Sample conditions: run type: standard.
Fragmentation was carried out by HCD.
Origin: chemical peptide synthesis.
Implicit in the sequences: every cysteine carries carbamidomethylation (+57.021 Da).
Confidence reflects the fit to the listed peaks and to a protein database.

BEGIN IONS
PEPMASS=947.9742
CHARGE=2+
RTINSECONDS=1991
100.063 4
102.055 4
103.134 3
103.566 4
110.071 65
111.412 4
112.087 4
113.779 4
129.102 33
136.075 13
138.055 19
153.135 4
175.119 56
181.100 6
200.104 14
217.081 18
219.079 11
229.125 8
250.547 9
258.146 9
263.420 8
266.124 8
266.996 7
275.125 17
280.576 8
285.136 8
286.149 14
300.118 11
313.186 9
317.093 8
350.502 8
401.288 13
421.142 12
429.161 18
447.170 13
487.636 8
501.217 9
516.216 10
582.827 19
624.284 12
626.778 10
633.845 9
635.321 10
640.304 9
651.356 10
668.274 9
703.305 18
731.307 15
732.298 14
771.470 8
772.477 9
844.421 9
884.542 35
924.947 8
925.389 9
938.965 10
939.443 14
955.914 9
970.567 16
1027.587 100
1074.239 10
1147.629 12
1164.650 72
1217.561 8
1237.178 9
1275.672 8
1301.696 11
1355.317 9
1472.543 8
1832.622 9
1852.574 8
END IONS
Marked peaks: y1 +R = 175.119, y3 +LL = 401.288, y7 = 771.470, y9 +AQ = 970.567, y10 +G = 1027.587, y11 +H = 1164.650, y11^2+ = 582.827, y12 +H = 1301.696, y12^2+ = 651.356, b2 +SE = 217.081, b4 +TE = 447.170, b6 +FH = 731.307, b8 +HG = 925.389, b12^2+ = 626.778, y11-NH3 = 1147.629, b3-H2O = 300.118, b4-H2O = 429.161, a6 = 703.305, precursor-H2O^2+ = 938.965, precursor-NH3^2+ = 939.443, int AQ = 200.104, int HGA = 266.124, int HH = 275.125, int FH = 285.136, immonium E = 102.055, immonium H = 110.071, immonium R-NH3 = 112.087
Sequences that fit: {"SETEFHHGAQAGLELLR": "almost certain"}
Molecular formula: C82H127N25O27
Monoisotopic mass: 1893.9333 Da
Explained intensity: 57%
Observed mass: 1893.934 Da
Stretches of unproven order: S1-E2, T3-E4, A9-Q10, A11-G12, L13-E14